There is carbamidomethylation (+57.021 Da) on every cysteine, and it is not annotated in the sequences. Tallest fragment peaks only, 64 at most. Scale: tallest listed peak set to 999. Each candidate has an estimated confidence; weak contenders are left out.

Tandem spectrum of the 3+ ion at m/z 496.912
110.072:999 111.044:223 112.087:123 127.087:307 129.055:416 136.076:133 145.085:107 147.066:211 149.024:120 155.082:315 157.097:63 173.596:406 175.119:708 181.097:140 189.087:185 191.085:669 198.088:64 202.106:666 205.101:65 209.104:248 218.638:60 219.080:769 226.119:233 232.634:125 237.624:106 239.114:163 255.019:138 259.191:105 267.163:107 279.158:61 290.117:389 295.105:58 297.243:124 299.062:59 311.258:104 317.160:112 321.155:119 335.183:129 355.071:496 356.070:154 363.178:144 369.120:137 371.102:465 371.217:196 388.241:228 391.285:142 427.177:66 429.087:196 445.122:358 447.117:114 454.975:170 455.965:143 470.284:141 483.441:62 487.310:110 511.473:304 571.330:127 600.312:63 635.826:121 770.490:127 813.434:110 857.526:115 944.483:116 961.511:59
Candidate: M(ox)AAHTMGNATVGRR
Match confidence: very strong
PTMs: oxidation on M1
Calculated mass: 1487.7086 Da
Backbone bonds with an ion: 6 of 13
From protein: Lamina-associated polypeptide 2, isoform alpha (TMPO, P42166)
Location: 638-651
Marked peaks: 110.072 -> imm H | 112.087 -> imm R-NH3 | 155.082 -> b2-CH4SO+ | 175.119 -> y1+ | 191.085 -> a2+ | 219.080 -> b2+ | 226.119 -> b3-CH4SO+ | 290.117 -> b3+ | 363.178 -> b4-CH4SO+ | 371.217 -> y3-NH3+ | 388.241 -> y3+ | 427.177 -> b4+ | 470.284 -> y4-NH3+ | 487.310 -> y4+ | 571.330 -> y5-NH3+ | 600.312 -> y11++ | 635.826 -> y12++ | 813.434 -> y8-NH3+

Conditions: The sample was sourced from Homo sapiens. Sample details: strain: HEK293T; material: cells; method: Q Exactive, data-dependent MS/MS. Cleaved with trypsin. Tandem mass spectra were obtained by HCD.